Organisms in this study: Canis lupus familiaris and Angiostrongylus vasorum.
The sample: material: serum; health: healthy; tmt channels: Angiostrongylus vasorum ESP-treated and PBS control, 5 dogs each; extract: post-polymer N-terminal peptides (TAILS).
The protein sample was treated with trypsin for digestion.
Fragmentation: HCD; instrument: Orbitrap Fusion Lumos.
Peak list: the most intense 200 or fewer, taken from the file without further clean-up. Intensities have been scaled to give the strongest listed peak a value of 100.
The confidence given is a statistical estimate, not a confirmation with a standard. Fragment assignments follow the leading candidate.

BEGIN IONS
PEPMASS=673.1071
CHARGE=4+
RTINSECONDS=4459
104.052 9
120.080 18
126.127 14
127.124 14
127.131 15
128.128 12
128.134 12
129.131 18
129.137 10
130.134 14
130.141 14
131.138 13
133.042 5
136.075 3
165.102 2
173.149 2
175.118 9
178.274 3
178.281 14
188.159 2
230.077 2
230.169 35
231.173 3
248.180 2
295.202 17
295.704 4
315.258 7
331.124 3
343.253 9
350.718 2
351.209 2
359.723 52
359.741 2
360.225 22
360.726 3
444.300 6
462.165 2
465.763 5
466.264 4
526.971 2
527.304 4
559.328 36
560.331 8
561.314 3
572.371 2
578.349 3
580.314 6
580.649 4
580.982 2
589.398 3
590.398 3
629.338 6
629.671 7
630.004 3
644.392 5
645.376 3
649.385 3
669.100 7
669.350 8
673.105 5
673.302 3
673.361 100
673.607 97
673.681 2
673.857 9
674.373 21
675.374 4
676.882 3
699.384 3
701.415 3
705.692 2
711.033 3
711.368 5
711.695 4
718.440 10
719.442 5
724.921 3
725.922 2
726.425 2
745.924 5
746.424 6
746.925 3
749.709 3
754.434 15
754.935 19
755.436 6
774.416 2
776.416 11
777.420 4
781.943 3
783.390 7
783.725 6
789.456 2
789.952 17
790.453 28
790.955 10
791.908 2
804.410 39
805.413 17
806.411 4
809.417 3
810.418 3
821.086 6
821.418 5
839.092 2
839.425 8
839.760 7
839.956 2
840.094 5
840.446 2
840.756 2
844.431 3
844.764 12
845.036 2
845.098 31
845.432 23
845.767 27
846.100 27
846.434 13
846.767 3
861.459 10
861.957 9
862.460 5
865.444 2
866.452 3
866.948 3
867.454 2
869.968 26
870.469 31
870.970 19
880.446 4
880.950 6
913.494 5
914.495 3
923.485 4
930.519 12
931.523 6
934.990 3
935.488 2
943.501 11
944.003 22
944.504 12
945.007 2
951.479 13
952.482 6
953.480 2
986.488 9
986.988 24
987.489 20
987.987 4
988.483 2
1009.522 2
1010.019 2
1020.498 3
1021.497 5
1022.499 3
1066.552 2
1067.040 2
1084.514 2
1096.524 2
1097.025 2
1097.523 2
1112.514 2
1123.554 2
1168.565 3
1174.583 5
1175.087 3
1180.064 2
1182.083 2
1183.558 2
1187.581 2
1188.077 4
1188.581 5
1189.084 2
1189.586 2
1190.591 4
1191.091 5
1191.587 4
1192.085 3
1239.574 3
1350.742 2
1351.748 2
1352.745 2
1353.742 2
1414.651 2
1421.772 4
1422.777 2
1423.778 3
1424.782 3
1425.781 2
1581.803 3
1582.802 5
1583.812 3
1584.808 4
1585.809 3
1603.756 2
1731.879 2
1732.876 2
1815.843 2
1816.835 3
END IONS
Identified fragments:
- y1 +R, 175.12
- y3 +GK[TMT6plex], 589.40
- y3++, 295.20
- y4 +E, 718.44
- y4++, 359.72
- y6 +PN[Deamidated], 930.52
- y6++, 465.76
- y7++ +K[TMT6plex], 644.39
- y9++ +GY, 754.43
- y10++ +A, 789.95
- y10+++, 526.97
- y11++ +C[Carbamidomethyl], 869.97
- y11+++, 580.31
- y12++ +F, 943.50
- y12+++, 629.34
- y14+++ +NM, 711.03
- y15++ +D, 1123.55
- b1 +[TMT6plex]-I, 343.25
- b2 +T, 444.30
- b3 +D, 559.33
- b5 +NM, 804.41
- b6 +F, 951.48
- b9 +C[Carbamidomethyl]AG, 1239.57
- b11++ +YK[TMT6plex], 880.45
- b13++ +PN[Deamidated], 986.49
- y3-NH3, 572.37
- y4-NH3, 701.42
- y4-H2O++, 350.72
- y4-NH3++, 351.21
- y6-NH3, 913.49
- y9-NH3++, 745.92
- y11-NH3++, 861.46
- y12-NH3++, 934.99
- a1, 315.26
- a5, 776.42
- a6, 923.49
- precursor++++, 673.11
- internal-DN, 230.08
- internal-TDN, 331.12
- internal-TDNM, 462.17
- internal-GYK[TMT6plex], 578.35
- internal-AGYK[TMT6plex], 649.39
- internal-K[TMT6plex]PN[Deamidated]E, 699.38
- Imm-M, 104.05
- Imm-F, 120.08
- Imm-C(cam), 133.04
- Imm-Y, 136.08
- intact tag, 230.17
- tag reporter, 126.13
- tag reporter, 127.12
- tag reporter, 127.13
- tag reporter, 128.13
- tag reporter, 128.13
- tag reporter, 129.13
- tag reporter, 129.14
- tag reporter, 130.13
- tag reporter, 130.14
- tag reporter, 131.14
- intact tag isotope, 231.17
- y3++ isotope, 295.70
- y4++ isotope, 360.23
- y4++ 2nd isotope, 360.73
- y6++ isotope, 466.26
- b3 isotope, 560.33
- y11+++ isotope, 580.65
- y11+++ 2nd isotope, 580.98
- y12+++ isotope, 629.67
- y12+++ 2nd isotope, 630.00
- y14+++ isotope, 711.37
- y4 isotope, 719.44
- y9-NH3++ isotope, 746.42
- y9-NH3++ 2nd isotope, 746.93
- y9++ isotope, 754.94
- y9++ 2nd isotope, 755.44
- a5 isotope, 777.42
- y10++ isotope, 790.45
- y10++ 2nd isotope, 790.96
- b5 isotope, 805.41
- b5 2nd isotope, 806.41
- y11-NH3++ isotope, 861.96
- y11-NH3++ 2nd isotope, 862.46
- y11++ isotope, 870.47
- y11++ 2nd isotope, 870.97
- b11++ isotope, 880.95
- y6-NH3 isotope, 914.50
- y6 isotope, 931.52
- y12-NH3++ isotope, 935.49
- y12++ isotope, 944.00
- y12++ 2nd isotope, 944.50
- y12++ 3rd isotope, 945.01
- b6 isotope, 952.48
- b6 2nd isotope, 953.48
Peptide call: [TMT6plex]-ITDNMFC[Carbamidomethyl]AGYK[TMT6plex]PN[Deamidated]EGK[TMT6plex]R
Match confidence: confident, 99%
Not ruled out: none
Elemental formula: C109[13C]12H192N27[15N]3O34S2 | Error: +0.8 ppm | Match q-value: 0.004 | Measured neutral mass: 2688.399 Da | Order not shown by the fragments: N4-M5, P12-N13, G15-K16